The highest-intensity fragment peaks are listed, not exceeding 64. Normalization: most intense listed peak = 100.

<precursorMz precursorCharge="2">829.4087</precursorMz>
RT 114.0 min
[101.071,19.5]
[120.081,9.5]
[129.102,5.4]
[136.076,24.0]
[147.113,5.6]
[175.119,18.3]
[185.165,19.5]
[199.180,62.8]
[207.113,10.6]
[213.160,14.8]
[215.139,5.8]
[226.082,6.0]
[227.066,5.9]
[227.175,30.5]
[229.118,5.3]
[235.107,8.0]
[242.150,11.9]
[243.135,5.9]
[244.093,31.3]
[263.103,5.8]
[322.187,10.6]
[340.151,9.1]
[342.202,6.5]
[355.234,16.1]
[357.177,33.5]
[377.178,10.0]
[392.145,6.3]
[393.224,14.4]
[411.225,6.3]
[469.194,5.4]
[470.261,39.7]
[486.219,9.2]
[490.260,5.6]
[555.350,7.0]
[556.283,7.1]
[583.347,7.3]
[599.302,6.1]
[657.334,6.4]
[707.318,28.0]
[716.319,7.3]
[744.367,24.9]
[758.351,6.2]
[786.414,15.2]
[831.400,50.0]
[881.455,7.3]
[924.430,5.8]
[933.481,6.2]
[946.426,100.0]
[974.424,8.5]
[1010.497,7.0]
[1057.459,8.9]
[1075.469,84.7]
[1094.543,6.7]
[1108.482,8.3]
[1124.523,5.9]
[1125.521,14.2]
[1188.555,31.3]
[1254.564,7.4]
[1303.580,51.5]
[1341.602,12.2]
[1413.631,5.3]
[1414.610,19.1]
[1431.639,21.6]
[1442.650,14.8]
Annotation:
175.12	y1
322.19	y2
393.22	y3
556.28	y4
657.33	y5
744.37	y6
831.40	y7
946.43	y8
1075.47	y9
1188.56	y10
1303.58	y11
1431.64	y12
716.32	y12++
227.18	b2
355.23	b3
470.26	b4
583.35	b5
1057.46	y9-H2O
1413.63	y12-H2O
1414.61	y12-NH3
707.32	y12-H2O++
199.18	a2
555.35	a5
207.11	int YA-CO
215.14	int LE-CO
229.12	int DL
235.11	int YA
242.15	int IQ
243.14	int LE
244.09	int QD
357.18	int IQD
486.22	int QDLE
101.07	Q immonium
120.08	F immonium
136.08	Y immonium
Sequence: IIQDLEN(+0.98)SSTYAFR, very strong
Precursor error: +2.0 ppm | Backbone bonds with an ion: 12 of 13 | From protein: E3 ubiquitin-protein ligase TRIM36 (TRIM36, Q9NQ86) | Order not shown by the fragments: none

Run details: The sample was sourced from Homo sapiens. The sample: material: prostate tissue, FFPE radical prostatectomy; extract: whole cell protein extract, FASP digest; method: super-SILAC spike-in, SAX fractionation, Q Exactive. The proteins underwent trypsin digestion. Fragmentation technique: HCD.